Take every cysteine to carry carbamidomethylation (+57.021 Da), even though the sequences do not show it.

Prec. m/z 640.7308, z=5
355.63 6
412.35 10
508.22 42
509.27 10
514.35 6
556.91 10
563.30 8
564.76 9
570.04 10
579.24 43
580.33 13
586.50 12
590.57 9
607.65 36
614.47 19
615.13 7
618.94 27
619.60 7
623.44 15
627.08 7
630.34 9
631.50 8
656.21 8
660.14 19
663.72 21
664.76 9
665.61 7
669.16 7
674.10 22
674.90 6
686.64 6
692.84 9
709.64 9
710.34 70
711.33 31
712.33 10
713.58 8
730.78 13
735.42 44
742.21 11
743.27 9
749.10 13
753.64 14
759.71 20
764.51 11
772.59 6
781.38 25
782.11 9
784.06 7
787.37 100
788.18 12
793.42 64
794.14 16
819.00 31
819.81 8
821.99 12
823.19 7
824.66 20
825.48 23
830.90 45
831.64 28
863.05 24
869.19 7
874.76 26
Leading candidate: LLGDDPKEEEKLESHLQNLSTLMAPTYK
Assignment confidence: 0.90
Formula: C140H227N35O48S; Mass error: +1.8 ppm; Bond coverage: 7 of 27; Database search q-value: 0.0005; Protein's organism: Homo sapiens; Residues the ladder does not order: L1-D5, P6-E9, E10-E13, S14-T21, P25-K28
Annotation: y6^2 355.63; y7^2 412.35; y4 508.22; y4 iso1 509.27; b5 514.35; y5 579.24; y5 iso1 580.33; y6 710.34; y6 iso1 711.33; y19^3 735.42; b13^2 749.10; b21^3 793.42; b22^3 830.90

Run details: The peptides result from digestion with trypsin. For these measurements the instrument was LTQ Orbitrap Elite and fragmentation was done by CID. MS2 resolution: low (0.5 m/z tolerance).